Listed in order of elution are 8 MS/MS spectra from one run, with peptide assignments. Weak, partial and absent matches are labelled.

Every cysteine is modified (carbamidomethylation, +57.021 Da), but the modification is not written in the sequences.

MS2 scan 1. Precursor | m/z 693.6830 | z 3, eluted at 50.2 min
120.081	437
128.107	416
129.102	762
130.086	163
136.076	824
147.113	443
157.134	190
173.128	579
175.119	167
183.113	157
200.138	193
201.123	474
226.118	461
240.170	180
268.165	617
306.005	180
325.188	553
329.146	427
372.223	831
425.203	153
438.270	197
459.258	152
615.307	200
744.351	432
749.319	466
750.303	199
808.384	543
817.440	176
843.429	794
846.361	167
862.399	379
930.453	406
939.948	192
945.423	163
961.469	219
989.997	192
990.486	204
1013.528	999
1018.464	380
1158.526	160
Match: VTDEVTREVLQDAYSPQK with an M+1 precursor
Match probability: 80%
Other possibilities: VTDEVTREVLQ[Deamidated]DAYSPQK, 5%
Either deamidation, or the instrument picked a heavier isotope.
Neutral mass: 2078.027 Da (M+1 peak)
Identified fragments (best match):
120.081	437	unassigned
128.107	416	unassigned
129.102	762	y1-H2O
130.086	163	y1-NH3
136.076	824	imm(Y)
147.113	443	y1
157.134	190	unassigned
173.128	579	a2
175.119	167	unassigned
183.113	157	b2-H2O
200.138	193	unassigned
201.123	474	b2
226.118	461	unassigned
240.170	180	unassigned
268.165	617	unassigned
306.005	180	unassigned
325.188	553	unassigned
329.146	427	unassigned
372.223	831	y3
425.203	153	unassigned
438.270	197	unassigned
459.258	152	y4
615.307	200	unassigned
744.351	432	unassigned
749.319	466	unassigned
750.303	199	unassigned
808.384	543	y7
817.440	176	y14^2
843.429	794	unassigned
846.361	167	unassigned
862.399	379	unassigned
930.453	406	b8
939.948	192	unassigned
945.423	163	unassigned
961.469	219	unassigned
989.997	192	y17^2
990.486	204	unassigned
1013.528	999	unassigned
1018.464	380	unassigned
1158.526	160	unassigned

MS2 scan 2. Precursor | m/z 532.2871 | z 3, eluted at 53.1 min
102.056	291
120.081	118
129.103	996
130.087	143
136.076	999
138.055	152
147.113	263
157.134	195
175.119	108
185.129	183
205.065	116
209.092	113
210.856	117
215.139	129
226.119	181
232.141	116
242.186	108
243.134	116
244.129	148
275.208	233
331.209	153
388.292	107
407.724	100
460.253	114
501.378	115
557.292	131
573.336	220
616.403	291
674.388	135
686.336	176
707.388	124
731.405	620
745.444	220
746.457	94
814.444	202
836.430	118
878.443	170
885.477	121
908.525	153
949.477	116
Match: DKIEAEYEDLIKK with an M+1 precursor
Match probability: 99%
Other possibilities: nothing close
Neutral mass: 1593.839 Da (M+1 peak)
Order taken from the database: D1-K2, I3-A5
Identified fragments:
102.056	291	imm(E)
120.081	118	unassigned
129.103	996	y1-H2O
130.087	143	y1-NH3
136.076	999	imm(Y)
138.055	152	unassigned
147.113	263	y1
157.134	195	unassigned
175.119	108	unassigned
185.129	183	unassigned
205.065	116	unassigned
209.092	113	unassigned
210.856	117	unassigned
215.139	129	internal IE-CO
226.119	181	b2-H2O
232.141	116	unassigned
242.186	108	internal KI
243.134	116	internal IE
244.129	148	b2
275.208	233	y2
331.209	153	unassigned
388.292	107	y3
407.724	100	unassigned
460.253	114	unassigned
501.378	115	y4
557.292	131	b5
573.336	220	unassigned
616.403	291	y5
674.388	135	unassigned
686.336	176	b6
707.388	124	unassigned
731.405	620	unassigned
745.444	220	y6
746.457	94	unassigned
814.444	202	unassigned
836.430	118	unassigned
878.443	170	unassigned
885.477	121	unassigned
908.525	153	unassigned
949.477	116	unassigned

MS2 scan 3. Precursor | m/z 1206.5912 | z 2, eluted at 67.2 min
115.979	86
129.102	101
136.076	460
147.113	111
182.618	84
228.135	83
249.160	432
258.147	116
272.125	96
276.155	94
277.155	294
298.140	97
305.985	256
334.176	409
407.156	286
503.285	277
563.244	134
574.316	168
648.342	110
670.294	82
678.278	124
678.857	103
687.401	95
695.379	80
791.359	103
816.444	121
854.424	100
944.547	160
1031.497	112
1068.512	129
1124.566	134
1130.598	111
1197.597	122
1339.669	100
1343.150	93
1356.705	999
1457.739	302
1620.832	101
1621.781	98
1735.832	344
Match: IYGADGVDYTPEADKEIANLEK with an M+1 precursor
Match probability: 99%
Other possibilities: nothing close
Neutral mass: 2411.168 Da (M+1 peak)
Order taken from the database: I1-Y2, A4-V7, P11-E12, A13-D14, N19-L20
Identified fragments:
115.979	86	unassigned
129.102	101	y1-H2O
136.076	460	imm(Y)
147.113	111	y1
182.618	84	unassigned
228.135	83	internal NL
249.160	432	a2
258.147	116	y2-H2O
272.125	96	internal DGV
276.155	94	y2
277.155	294	b2
298.140	97	internal PEA
305.985	256	unassigned
334.176	409	b3
407.156	286	internal YGAD
503.285	277	y4
563.244	134	unassigned
574.316	168	y5
648.342	110	unassigned
670.294	82	unassigned
678.278	124	unassigned
678.857	103	y12^2
687.401	95	y6
695.379	80	unassigned
791.359	103	b8
816.444	121	y7
854.424	100	unassigned
944.547	160	y8
1031.497	112	unassigned
1068.512	129	b20^2
1124.566	134	unassigned
1130.598	111	y10
1197.597	122	unassigned
1339.669	100	y12-NH3
1343.150	93	unassigned
1356.705	999	y12
1457.739	302	y13
1620.832	101	y14
1621.781	98	unassigned
1735.832	344	y15

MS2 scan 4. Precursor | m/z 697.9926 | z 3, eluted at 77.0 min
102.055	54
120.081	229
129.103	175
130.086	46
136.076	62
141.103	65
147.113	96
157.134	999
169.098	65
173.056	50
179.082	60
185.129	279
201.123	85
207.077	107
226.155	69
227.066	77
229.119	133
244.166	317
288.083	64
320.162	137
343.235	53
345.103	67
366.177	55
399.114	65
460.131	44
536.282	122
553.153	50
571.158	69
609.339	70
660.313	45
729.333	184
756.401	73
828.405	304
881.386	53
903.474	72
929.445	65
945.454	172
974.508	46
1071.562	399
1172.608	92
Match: AIEN[Deamidated]GDGDFTPAFFHEVPK
Match probability: 90%
Other possibilities: nothing close
Precursor mass error: -1.2 ppm
Neutral mass: 2090.956 Da
Order taken from the database: A1-I2, E3-F9, H15-E16
Identified fragments:
102.055	54	imm(E)
120.081	229	imm(F)
129.103	175	y1-H2O
130.086	46	y1-NH3
136.076	62	unassigned
141.103	65	internal PA-CO
147.113	96	y1
157.134	999	a2
169.098	65	internal PA
173.056	50	internal N[Deamidated]G
179.082	60	unassigned
185.129	279	b2
201.123	85	internal EV-CO
207.077	107	unassigned
226.155	69	y2-H2O
227.066	77	unassigned
229.119	133	internal EV
244.166	317	y2
288.083	64	internal N[Deamidated]GD
320.162	137	unassigned
343.235	53	y3
345.103	67	internal N[Deamidated]GDG
366.177	55	internal HEV
399.114	65	unassigned
460.131	44	unassigned
536.282	122	y9^2
553.153	50	unassigned
571.158	69	unassigned
609.339	70	y5
660.313	45	unassigned
729.333	184	internal PAFFHE
756.401	73	y6
828.405	304	unassigned
881.386	53	y16-NH3^2
903.474	72	y7
929.445	65	unassigned
945.454	172	unassigned
974.508	46	y8
1071.562	399	y9
1172.608	92	y10

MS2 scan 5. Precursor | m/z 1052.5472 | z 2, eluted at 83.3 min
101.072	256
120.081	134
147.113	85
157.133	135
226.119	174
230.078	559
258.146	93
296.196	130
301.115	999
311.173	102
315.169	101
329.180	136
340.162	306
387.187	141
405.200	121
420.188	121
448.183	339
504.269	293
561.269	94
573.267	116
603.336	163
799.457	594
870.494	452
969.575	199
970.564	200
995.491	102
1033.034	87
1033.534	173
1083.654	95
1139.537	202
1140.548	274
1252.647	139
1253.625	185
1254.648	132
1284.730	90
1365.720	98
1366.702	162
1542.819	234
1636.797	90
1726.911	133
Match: DNAFIGSNSNLVAPVVVEEK with an M+2 precursor
Match probability: 85%
Other possibilities: DNAFIGSN[Deamidated]SNLVAPVVVEEK with an M+1 precursor, 5%; DNAFIGSNSN[Deamidated]LVAPVVVEEK with an M+1 precursor, 5%
Either deamidation, or the instrument picked a heavier isotope.
Neutral mass: 2103.080 Da (M+2 peak)
Order taken from the database: D1-N2, G6-V12, P14-V15
Identified fragments (best match):
101.072	256	unassigned
120.081	134	imm(F)
147.113	85	y1
157.133	135	unassigned
226.119	174	unassigned
230.078	559	b2
258.146	93	y2-H2O
296.196	130	internal PVV
301.115	999	b3
311.173	102	unassigned
315.169	101	internal SNL
329.180	136	unassigned
340.162	306	unassigned
387.187	141	y3-H2O
405.200	121	y3
420.188	121	a4
448.183	339	b4
504.269	293	y4
561.269	94	b5
573.267	116	unassigned
603.336	163	y5
799.457	594	y7
870.494	452	y8
969.575	199	unassigned
970.564	200	unassigned
995.491	102	unassigned
1033.034	87	unassigned
1033.534	173	unassigned
1083.654	95	unassigned
1139.537	202	unassigned
1140.548	274	unassigned
1252.647	139	unassigned
1253.625	185	unassigned
1254.648	132	unassigned
1284.730	90	unassigned
1365.720	98	unassigned
1366.702	162	unassigned
1542.819	234	unassigned
1636.797	90	unassigned
1726.911	133	unassigned

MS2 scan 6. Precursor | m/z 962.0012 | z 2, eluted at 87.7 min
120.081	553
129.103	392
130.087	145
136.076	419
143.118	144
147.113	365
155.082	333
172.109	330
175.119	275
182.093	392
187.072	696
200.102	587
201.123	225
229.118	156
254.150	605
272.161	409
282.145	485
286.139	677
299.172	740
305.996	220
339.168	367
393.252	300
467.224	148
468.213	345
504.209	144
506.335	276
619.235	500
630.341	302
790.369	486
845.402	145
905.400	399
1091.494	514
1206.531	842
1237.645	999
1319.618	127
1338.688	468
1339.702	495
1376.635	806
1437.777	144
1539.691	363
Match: QAVGEVTPDYQDILFVK with an M+1 precursor
Match probability: 99%
Other possibilities: nothing close
Neutral mass: 1921.988 Da (M+1 peak)
Order taken from the database: Q1-A2, G4-E5, P8-I13, F15-V16
Identified fragments:
120.081	553	imm(F)
129.103	392	y1-H2O
130.087	145	y1-NH3
136.076	419	imm(Y)
143.118	144	unassigned
147.113	365	y1
155.082	333	unassigned
172.109	330	a2
175.119	275	unassigned
182.093	392	b2-H2O
187.072	696	internal GE
200.102	587	b2
201.123	225	internal VT
229.118	156	internal EV
254.150	605	unassigned
272.161	409	unassigned
282.145	485	b3-NH3
286.139	677	internal VGE
299.172	740	b3
305.996	220	unassigned
339.168	367	b4-NH3
393.252	300	y3
467.224	148	b5-H2O
468.213	345	b5-NH3
504.209	144	internal PDYQ
506.335	276	y4
619.235	500	internal PDYQD
630.341	302	unassigned
790.369	486	unassigned
845.402	145	unassigned
905.400	399	unassigned
1091.494	514	unassigned
1206.531	842	unassigned
1237.645	999	y10
1319.618	127	unassigned
1338.688	468	y11
1339.702	495	y11 M+1
1376.635	806	unassigned
1437.777	144	y12
1539.691	363	unassigned

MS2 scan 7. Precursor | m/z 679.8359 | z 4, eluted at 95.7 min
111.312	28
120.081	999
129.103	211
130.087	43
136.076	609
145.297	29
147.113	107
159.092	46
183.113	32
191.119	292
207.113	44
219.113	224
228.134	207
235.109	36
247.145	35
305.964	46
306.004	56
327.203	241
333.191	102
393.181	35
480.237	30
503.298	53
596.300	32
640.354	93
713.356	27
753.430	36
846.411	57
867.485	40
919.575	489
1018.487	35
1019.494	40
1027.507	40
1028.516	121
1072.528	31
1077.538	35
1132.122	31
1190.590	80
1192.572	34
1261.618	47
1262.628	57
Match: FALNDDDKVISAYAYCNLHGLWK with an M+3 precursor
Match probability: 99%
Other possibilities: nothing close
Neutral mass: 2715.314 Da (M+3 peak)
Order taken from the database: F1-A2, L3-V9, I10-Y13, G20-L21
Identified fragments:
111.312	28	unassigned
120.081	999	imm(F)
129.103	211	y1-H2O
130.087	43	y1-NH3
136.076	609	imm(Y)
145.297	29	unassigned
147.113	107	y1
159.092	46	imm(W)
183.113	32	unassigned
191.119	292	a2
207.113	44	internal AY-CO
219.113	224	b2
228.134	207	internal LN
235.109	36	internal AY
247.145	35	unassigned
305.964	46	unassigned
306.004	56	unassigned
327.203	241	unassigned
333.191	102	y2
393.181	35	unassigned
480.237	30	unassigned
503.298	53	y4
596.300	32	unassigned
640.354	93	y5
713.356	27	unassigned
753.430	36	y6
846.411	57	unassigned
867.485	40	y7
919.575	489	unassigned
1018.487	35	b9
1019.494	40	b9 M+1
1027.507	40	y8
1028.516	121	y8 M+1
1072.528	31	unassigned
1077.538	35	unassigned
1132.122	31	unassigned
1190.590	80	y9
1192.572	34	unassigned
1261.618	47	y10
1262.628	57	y10 M+1

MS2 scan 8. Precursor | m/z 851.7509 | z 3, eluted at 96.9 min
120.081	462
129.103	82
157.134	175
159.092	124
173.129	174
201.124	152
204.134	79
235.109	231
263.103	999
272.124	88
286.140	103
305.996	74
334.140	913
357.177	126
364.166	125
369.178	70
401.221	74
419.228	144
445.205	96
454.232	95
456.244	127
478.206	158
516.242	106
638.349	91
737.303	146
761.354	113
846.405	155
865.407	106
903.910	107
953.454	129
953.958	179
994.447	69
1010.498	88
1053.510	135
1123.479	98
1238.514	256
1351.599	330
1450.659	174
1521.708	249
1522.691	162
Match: FDAISIVDGIAVIDEEKCVNCGK with an M+1 precursor
Match probability: 99%
Other possibilities: nothing close
Neutral mass: 2552.231 Da (M+1 peak)
Order taken from the database: F1-D2, S5-I6, G9-I10, C18-V19, G22-K23
Identified fragments:
120.081	462	imm(F)
129.103	82	y1-H2O
157.134	175	unassigned
159.092	124	unassigned
173.129	174	internal IS-CO
201.124	152	internal IS
204.134	79	y2
235.109	231	a2
263.103	999	b2
272.124	88	internal VDG
286.140	103	internal DGI
305.996	74	unassigned
334.140	913	b3
357.177	126	internal DGIA
364.166	125	y3
369.178	70	unassigned
401.221	74	unassigned
419.228	144	unassigned
445.205	96	unassigned
454.232	95	unassigned
456.244	127	unassigned
478.206	158	y4
516.242	106	b5-H2O
638.349	91	unassigned
737.303	146	y6
761.354	113	y13^2
846.405	155	y15^2
865.407	106	y7
903.910	107	y16^2
953.454	129	y17^2
953.958	179	y17^2 M+1
994.447	69	y8
1010.498	88	unassigned
1053.510	135	y19^2
1123.479	98	y9
1238.514	256	y10
1351.599	330	y11
1450.659	174	y12
1521.708	249	y13
1522.691	162	unassigned

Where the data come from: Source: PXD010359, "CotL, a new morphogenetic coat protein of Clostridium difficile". Sample species: Clostridioides difficile 630. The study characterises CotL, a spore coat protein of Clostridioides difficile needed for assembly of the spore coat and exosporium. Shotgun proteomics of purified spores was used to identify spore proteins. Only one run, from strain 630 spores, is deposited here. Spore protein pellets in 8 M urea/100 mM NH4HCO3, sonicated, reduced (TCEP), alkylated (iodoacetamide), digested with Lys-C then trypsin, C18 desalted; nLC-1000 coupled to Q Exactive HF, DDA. Recorded for this sample: strain: 630; material: spores; extract: total spore proteins, urea 8 M. The protease used was trypsin. Peptides were fragmented with HCD and the spectra were recorded on Q Exactive HF.